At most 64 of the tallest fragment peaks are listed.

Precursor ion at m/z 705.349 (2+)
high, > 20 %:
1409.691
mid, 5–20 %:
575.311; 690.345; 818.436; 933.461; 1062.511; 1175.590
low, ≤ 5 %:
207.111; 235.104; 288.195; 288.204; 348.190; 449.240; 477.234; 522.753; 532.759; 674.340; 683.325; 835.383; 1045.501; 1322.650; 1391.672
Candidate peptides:
1) SFIEDKDTGELR, 99%
Modified residues: none | Formula: C60H96N16O23 | Theoretical neutral mass: 1408.6834 Da | Matched intensity: 93% | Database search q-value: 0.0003 | From protein: Large ribosomal subunit protein bL32 (rpmF, B8GW65) | Position in protein: 26-37 | Residues whose order the peaks leave open: T8-E10, L11-R12
Assigned peaks: 288.204 y2, 575.311 y5, 690.345 y6, 818.436 y7, 933.461 y8, 1062.511 y9, 1175.590 y10, 1322.650 y11, 235.104 b2, 348.190 b3, 477.234 b4, 835.383 b7, 522.753 y9-18^2, 207.111 a2, 449.240 a4, 1409.691 p

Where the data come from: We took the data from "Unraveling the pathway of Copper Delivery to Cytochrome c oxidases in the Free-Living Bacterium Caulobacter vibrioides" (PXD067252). In terms of species, the sample is from Caulobacter vibrioides NA1000. Sample conditions: strain: NA1000; material: whole cells. Proteins were cut into peptides with trypsin. For these measurements the instrument was timsTOF Pro.